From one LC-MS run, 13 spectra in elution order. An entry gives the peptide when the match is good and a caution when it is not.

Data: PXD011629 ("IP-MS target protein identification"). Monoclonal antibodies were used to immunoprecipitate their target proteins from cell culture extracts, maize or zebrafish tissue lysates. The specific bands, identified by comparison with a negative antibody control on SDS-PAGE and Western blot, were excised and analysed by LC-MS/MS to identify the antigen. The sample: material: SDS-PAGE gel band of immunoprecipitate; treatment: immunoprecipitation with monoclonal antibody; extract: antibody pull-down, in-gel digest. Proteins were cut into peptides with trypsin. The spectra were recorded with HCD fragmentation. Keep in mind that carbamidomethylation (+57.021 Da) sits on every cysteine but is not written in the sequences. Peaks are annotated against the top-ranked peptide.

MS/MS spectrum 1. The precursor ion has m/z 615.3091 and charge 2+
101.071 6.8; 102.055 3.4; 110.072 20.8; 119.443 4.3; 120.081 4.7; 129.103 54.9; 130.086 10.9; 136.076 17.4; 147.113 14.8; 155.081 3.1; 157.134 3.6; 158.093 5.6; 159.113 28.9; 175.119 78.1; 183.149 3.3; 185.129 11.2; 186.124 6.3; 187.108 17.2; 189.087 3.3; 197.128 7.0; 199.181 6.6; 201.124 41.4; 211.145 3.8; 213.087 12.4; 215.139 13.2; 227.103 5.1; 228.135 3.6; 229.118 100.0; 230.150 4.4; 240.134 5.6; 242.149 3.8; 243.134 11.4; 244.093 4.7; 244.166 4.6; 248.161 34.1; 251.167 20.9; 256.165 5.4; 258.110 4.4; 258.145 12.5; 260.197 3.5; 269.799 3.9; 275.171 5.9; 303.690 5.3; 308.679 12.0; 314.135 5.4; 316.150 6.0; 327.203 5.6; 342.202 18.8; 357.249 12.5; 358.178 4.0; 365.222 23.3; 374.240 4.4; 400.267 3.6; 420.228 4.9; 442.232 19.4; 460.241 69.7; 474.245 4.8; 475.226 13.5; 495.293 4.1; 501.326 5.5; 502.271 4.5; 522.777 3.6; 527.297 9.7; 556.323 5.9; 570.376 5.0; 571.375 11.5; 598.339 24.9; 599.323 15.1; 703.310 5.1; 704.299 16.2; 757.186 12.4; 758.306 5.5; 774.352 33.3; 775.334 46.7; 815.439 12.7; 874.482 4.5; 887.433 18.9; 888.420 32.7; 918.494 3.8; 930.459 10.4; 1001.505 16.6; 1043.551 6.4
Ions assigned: -
Ranked matches: not identified
Measured neutral mass: 1228.604 Da

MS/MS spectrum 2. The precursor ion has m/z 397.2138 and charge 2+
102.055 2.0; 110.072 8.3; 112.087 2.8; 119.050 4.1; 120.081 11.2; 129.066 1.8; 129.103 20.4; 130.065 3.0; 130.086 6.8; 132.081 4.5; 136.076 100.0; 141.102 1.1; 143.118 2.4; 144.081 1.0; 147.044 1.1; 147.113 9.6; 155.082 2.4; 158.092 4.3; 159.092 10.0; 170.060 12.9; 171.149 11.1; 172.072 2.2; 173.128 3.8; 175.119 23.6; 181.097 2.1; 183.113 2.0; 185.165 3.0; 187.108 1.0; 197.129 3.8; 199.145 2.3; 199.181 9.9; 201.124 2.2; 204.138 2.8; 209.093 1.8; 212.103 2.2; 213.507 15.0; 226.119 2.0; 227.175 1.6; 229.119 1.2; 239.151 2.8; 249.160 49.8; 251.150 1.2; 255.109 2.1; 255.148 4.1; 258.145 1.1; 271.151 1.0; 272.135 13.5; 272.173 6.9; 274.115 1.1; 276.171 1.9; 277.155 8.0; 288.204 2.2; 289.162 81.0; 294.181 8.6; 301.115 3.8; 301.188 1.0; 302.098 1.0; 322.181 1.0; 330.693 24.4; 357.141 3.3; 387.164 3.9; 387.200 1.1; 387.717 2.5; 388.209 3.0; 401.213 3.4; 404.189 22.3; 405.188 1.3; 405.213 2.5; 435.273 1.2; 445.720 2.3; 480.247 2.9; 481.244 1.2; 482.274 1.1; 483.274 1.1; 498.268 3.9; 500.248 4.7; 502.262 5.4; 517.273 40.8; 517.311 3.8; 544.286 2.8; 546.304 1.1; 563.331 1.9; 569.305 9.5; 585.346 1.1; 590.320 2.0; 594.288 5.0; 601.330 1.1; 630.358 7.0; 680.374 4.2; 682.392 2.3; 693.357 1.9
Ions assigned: 102.055 [imm. E] | 112.087 [imm. R-NH3] | 158.092 [y1-NH3+] | 175.119 [y1+] | 181.097 [a2+] | 209.093 [b2+] | 255.148 [y2-NH3+] | 272.173 [y2+] | 294.181 [a3+] | 322.181 [b3+] | 388.209 [precursor-H2O++] | 401.213 [y3+] | 585.346 [y5+] | 682.392 [y6+]
Ranked matches: {"(pyro)-QPLAEPR": "leaning"}
Measured neutral mass: 792.413 Da

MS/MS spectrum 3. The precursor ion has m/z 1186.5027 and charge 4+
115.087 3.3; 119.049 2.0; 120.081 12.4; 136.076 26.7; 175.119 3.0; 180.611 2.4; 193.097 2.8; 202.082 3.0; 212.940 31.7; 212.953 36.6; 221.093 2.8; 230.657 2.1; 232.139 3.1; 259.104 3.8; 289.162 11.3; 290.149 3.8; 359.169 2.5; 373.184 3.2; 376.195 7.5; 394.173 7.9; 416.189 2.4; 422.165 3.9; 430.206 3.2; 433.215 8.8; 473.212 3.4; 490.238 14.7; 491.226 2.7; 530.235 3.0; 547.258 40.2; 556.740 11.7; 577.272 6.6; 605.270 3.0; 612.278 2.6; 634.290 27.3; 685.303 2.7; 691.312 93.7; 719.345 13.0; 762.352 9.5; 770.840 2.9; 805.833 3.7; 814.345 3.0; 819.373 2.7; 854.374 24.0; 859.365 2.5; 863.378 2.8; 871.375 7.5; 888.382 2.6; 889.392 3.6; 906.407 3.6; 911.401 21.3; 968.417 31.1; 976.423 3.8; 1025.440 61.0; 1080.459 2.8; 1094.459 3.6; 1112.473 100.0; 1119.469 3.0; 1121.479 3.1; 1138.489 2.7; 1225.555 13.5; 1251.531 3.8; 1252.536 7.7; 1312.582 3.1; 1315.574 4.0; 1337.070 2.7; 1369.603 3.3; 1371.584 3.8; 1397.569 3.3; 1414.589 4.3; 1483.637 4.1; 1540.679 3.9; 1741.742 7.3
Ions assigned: -
Ranked matches: no peptide assigned
Measured neutral mass: 4741.982 Da

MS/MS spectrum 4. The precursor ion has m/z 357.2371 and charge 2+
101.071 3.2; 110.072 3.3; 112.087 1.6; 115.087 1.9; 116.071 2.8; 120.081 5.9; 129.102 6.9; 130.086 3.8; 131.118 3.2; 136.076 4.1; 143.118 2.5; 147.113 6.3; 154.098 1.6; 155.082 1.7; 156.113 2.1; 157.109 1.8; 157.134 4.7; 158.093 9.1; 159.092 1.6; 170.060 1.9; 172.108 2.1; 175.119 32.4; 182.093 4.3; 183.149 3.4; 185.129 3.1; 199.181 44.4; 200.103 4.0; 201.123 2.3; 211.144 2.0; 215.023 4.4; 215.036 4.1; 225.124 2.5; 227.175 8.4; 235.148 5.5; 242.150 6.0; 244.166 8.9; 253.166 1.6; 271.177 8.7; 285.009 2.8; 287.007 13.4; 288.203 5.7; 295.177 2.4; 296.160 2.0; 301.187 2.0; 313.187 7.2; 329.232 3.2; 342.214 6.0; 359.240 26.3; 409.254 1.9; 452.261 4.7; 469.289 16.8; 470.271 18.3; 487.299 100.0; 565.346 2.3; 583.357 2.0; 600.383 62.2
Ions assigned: -
Ranked matches: unassigned
Measured neutral mass: 712.460 Da

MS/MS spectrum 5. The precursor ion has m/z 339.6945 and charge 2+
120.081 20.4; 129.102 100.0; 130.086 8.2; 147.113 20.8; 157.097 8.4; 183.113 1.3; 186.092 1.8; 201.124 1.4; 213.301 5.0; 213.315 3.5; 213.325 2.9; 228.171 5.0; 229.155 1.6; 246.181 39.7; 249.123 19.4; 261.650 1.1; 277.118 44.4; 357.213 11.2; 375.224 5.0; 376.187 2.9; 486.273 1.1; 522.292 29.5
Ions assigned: -
Ranked matches: unidentified
Measured neutral mass: 677.374 Da

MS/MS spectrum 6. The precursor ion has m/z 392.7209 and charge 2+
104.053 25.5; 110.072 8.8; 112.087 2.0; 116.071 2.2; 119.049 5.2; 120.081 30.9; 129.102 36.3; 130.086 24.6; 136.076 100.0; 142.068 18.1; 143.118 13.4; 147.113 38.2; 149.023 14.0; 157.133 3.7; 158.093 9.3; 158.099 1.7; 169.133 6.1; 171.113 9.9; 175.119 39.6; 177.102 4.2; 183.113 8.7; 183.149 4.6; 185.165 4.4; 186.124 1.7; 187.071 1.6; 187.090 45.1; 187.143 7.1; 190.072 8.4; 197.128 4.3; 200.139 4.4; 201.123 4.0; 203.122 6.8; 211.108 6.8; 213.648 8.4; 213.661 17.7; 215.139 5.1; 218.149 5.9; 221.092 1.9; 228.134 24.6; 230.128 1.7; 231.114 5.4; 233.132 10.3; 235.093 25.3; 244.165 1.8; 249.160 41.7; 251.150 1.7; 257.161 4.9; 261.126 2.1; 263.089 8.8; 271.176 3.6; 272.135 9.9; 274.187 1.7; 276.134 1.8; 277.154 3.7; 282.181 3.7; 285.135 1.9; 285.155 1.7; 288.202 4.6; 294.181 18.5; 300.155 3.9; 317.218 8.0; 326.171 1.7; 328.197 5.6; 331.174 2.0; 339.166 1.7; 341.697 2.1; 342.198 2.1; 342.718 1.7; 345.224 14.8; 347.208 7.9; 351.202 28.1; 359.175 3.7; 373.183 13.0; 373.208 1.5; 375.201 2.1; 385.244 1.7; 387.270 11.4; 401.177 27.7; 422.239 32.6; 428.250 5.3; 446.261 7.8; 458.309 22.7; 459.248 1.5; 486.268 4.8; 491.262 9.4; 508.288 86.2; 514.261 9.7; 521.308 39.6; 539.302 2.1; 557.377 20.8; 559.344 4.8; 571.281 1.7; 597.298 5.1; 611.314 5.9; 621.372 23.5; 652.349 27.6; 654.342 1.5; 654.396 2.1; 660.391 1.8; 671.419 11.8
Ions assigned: 120.081 [imm. F] | 129.102 [y1-H2O+] | 130.086 [y1-NH3+] | 147.113 [y1+] | 277.154 [y2-NH3+] | 285.155 [y5++] | 294.181 [y2+] | 351.202 [y3+] | 422.239 [y4+] | 491.262 [b5+]
Ranked matches: {"KSFAGFK": "leaning"}
Measured neutral mass: 783.427 Da

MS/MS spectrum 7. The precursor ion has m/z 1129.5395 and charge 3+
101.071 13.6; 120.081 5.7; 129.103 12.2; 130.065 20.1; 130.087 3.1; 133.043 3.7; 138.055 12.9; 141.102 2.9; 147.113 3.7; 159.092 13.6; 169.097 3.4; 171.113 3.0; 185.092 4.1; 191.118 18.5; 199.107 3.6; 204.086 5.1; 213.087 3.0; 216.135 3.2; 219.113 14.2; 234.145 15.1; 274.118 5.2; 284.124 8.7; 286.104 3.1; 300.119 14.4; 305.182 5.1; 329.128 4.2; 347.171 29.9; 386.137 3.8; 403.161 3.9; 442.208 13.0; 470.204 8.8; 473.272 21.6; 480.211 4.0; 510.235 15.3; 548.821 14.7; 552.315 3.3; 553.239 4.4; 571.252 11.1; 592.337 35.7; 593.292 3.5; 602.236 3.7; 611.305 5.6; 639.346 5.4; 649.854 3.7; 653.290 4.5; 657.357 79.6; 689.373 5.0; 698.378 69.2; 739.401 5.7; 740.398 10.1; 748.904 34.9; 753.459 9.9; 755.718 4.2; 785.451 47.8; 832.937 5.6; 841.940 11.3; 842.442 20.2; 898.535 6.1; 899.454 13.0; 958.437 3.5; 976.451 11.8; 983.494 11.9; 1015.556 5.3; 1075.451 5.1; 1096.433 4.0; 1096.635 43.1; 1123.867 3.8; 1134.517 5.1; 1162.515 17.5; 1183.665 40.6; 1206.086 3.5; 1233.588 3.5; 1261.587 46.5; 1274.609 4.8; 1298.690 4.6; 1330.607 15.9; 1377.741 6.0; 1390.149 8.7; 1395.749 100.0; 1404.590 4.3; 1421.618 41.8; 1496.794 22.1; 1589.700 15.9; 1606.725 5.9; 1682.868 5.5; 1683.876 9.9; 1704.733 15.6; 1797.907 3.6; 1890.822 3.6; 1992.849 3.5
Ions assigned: -
Ranked matches: not identified
Measured neutral mass: 3385.597 Da
Some peaks fit a peptide that may have been co-isolated: AFQYVETHGEVCPANWTPDSPTIKPSPAASK/3 at m/z 1129.21, with 147.113 [y1+] | 219.113 [b2+] | 234.145 [y2+] | 305.182 [y3+] | 347.171 [b3+] | 473.272 [y5+] | 510.235 [b4+] | 657.357 [y7+] | 785.451 [y8+] | 898.535 [y9+] | 976.451 [b8+] | 1096.635 [y11+] | 1162.515 [b10+] | 1183.665 [y12+] | 1261.587 [b11+] | 1298.690 [y13+] | 1395.749 [y14+] | 1421.618 [b12+] | 1496.794 [y15+] | 1589.700 [b14+] | 1682.868 [y16+]

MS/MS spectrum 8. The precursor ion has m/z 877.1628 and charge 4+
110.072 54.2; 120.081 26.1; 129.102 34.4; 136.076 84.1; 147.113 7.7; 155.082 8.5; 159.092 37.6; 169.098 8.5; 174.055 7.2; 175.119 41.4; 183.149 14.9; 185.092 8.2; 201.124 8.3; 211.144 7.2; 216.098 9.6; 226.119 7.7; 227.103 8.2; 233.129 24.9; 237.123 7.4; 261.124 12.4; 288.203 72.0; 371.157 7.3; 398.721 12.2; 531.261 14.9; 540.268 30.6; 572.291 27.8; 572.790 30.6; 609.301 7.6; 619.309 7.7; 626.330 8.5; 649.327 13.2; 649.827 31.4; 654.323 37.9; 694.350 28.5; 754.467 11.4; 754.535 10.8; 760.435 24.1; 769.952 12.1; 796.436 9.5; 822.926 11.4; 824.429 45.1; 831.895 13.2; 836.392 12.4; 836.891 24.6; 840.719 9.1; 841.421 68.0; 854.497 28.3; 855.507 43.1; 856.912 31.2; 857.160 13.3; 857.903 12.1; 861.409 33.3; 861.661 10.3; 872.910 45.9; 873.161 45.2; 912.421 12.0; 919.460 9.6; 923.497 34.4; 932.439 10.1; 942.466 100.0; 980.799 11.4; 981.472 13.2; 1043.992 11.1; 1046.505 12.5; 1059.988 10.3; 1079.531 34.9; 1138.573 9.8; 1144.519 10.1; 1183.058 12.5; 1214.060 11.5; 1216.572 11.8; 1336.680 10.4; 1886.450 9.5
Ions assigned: -
Ranked matches: not identified
Measured neutral mass: 3504.622 Da

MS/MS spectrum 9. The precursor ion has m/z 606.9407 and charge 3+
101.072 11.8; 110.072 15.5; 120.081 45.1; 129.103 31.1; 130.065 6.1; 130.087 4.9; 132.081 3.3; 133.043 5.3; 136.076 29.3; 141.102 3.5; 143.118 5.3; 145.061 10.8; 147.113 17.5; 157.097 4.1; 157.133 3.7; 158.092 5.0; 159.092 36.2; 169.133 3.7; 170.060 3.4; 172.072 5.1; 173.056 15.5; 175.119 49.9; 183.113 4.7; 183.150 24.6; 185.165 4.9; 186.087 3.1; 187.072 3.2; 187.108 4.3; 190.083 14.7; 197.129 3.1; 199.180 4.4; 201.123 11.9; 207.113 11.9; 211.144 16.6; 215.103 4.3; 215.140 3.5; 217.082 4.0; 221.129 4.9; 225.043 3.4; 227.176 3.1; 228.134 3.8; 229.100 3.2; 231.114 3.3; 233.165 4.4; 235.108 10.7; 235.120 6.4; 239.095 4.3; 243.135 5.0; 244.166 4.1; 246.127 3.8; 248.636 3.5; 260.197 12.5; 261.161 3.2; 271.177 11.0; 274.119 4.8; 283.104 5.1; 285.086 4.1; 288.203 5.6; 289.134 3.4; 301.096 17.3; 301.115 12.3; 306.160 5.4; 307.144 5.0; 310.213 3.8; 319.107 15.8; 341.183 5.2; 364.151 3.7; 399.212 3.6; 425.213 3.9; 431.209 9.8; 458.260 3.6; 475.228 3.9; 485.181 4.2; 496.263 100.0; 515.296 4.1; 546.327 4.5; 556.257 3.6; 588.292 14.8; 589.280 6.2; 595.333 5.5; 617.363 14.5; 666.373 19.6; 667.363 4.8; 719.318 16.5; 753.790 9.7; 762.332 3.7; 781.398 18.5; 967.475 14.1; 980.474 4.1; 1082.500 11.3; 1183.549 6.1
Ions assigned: -
Ranked matches: unknown
Measured neutral mass: 1817.800 Da

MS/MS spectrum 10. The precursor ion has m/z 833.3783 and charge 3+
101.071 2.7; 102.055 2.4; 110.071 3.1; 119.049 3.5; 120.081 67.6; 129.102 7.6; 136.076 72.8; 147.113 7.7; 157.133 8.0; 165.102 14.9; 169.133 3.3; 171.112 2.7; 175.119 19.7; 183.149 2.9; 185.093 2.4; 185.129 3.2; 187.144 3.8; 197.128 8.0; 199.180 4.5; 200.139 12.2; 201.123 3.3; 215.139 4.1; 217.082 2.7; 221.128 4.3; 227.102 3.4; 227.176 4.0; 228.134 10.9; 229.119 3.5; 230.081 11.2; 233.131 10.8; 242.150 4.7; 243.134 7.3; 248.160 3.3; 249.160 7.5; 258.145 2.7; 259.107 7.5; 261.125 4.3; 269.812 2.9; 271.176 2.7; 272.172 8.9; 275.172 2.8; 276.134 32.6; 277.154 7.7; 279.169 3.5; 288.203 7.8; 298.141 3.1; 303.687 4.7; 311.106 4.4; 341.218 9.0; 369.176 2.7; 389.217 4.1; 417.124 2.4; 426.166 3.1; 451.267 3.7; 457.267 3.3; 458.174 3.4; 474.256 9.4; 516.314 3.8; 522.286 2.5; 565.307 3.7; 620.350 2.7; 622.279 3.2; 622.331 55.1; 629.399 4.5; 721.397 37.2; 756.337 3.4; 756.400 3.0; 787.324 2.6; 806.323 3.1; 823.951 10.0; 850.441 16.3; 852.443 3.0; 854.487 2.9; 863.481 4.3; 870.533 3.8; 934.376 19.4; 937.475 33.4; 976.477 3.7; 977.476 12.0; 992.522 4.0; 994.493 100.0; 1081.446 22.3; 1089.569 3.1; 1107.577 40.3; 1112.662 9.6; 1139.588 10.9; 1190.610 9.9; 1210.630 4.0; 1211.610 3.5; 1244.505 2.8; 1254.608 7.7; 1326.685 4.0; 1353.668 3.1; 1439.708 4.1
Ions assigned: -
Ranked matches: no peptide assigned
Measured neutral mass: 2497.113 Da

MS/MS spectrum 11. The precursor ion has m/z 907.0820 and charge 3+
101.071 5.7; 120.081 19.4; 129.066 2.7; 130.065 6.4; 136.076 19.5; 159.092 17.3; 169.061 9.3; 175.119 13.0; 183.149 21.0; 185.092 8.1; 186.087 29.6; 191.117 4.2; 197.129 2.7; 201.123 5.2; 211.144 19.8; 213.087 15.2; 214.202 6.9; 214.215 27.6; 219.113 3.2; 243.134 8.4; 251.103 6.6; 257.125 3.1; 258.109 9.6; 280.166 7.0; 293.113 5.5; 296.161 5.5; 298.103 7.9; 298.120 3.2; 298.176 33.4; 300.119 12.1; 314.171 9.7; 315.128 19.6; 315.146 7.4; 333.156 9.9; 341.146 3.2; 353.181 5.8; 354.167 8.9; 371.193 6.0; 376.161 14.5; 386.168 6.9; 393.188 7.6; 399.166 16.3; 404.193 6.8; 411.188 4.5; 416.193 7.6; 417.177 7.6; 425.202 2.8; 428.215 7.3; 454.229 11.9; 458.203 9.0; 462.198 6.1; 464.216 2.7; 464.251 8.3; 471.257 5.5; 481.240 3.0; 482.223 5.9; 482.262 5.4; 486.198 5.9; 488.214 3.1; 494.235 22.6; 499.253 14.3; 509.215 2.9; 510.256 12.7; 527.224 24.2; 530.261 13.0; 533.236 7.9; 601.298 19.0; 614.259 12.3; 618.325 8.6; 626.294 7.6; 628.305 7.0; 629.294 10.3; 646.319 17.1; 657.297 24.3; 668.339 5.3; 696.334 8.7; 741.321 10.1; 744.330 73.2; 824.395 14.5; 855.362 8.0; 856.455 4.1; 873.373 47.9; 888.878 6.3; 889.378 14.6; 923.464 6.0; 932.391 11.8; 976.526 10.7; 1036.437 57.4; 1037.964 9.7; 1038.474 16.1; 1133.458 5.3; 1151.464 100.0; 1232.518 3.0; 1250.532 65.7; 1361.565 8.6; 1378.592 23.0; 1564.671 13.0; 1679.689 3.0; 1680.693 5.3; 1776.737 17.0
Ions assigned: -
Ranked matches: no confident match
Measured neutral mass: 2718.224 Da

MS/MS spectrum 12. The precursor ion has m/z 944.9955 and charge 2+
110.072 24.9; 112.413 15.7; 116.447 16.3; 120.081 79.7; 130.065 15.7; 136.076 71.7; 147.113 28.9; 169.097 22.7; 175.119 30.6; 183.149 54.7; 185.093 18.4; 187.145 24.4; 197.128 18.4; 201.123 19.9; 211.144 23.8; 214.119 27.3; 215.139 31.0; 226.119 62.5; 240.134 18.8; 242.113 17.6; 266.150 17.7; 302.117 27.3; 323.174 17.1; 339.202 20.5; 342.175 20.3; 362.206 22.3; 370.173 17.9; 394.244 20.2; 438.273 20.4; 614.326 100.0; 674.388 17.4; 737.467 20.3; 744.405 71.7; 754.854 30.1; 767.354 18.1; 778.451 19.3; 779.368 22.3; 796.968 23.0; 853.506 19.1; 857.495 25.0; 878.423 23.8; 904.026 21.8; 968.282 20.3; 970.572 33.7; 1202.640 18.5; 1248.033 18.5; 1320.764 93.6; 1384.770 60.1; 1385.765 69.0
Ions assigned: -
Ranked matches: no confident match
Measured neutral mass: 1887.976 Da

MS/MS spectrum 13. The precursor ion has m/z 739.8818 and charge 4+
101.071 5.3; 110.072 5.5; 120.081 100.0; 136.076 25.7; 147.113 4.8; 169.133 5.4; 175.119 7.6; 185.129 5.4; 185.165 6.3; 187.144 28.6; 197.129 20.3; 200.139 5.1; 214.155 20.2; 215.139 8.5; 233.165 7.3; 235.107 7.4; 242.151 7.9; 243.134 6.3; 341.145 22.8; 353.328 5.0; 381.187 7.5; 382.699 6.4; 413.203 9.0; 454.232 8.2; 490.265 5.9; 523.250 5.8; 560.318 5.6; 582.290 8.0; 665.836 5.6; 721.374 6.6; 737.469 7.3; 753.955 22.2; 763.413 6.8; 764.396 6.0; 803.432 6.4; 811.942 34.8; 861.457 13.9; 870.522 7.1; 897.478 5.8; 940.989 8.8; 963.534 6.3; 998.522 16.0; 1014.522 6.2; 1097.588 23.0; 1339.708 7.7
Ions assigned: 101.071 [a1+] | 110.072 [imm. H] | 120.081 [imm. F] | 136.076 [imm. Y] | 147.113 [y1+] | 214.155 [a2+] | 215.139 [internal EI-CO] | 235.107 [internal SF] | 242.151 [b2+] | 243.134 [internal EI] | 341.145 [internal PDQ] | 413.203 [internal PSVE] | 454.232 [b4+] | 560.318 [y4+] | 582.290 [b5+] | 763.413 [y13++] | 764.396 [b7-H2O+] | 803.432 [y14-NH3++] | 811.942 [y14++] | 861.457 [y7+] | 897.478 [y16++] | 940.989 [y17++] | 998.522 [y8+] | 1014.522 [y18++] | 1097.588 [y9+] | 1339.708 [y11+]
Ranked matches: {"QLPDQISFFSGNPSVEIVHGIMHLYK": "confident"}
PTMs: none | Precursor error: +0.9 ppm | Measured neutral mass: 2955.498 Da | Order not fixed by the main ion series: Q1-L2, P3-D4, I6-F8, G11-N12, S14-V15, E16-I17, G20-M22, H23-Y25